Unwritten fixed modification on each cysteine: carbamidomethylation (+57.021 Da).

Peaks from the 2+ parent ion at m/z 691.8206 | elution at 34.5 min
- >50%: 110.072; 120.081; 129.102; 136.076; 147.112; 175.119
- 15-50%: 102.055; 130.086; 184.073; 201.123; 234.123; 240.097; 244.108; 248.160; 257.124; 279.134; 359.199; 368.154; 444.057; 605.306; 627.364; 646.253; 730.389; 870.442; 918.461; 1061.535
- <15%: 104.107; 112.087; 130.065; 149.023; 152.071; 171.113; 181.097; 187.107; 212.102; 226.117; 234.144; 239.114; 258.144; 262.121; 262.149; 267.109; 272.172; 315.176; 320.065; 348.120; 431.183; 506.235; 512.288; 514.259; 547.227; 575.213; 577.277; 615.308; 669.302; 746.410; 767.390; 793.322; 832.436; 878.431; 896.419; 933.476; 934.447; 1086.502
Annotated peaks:
* 102.06 = a1
* 112.09 = imm(R-NH3)
* 136.08 = imm(Y)
* 175.12 = y1
* 240.10 = b2-H2O
* 272.17 = y2
* 359.20 = y3
* 368.15 = b3-H2O
* 506.24 = y4
* 669.30 = y5
* 878.43 = y7-H2O
* 896.42 = y7
* 933.48 = y8-CH4SO
* 1061.54 = y9-CH4SO
Best candidate: EQQTNLYM(ox)SPR (0.99)
PTMs: oxidation on M8
Calculated mass: 1381.6296 Da
Error: -2.1 ppm
Intensity explained: 23%
Cleavages seen: 6 of 10
Source protein: Putative mitochondrial 39S ribosomal protein L39 (A0A3Q0KRS7)
Protein positions: 40-50
Species: Schistosoma mansoni
Precursor neutral mass: 1381.627 Da
Order not shown by the fragments: E1-T4, N5-L6

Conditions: Taxon: Schistosoma mansoni. Recorded for this sample: material: male head; time: adult, 45 days after mouse infection; sex: male. Digestion protease: trypsin.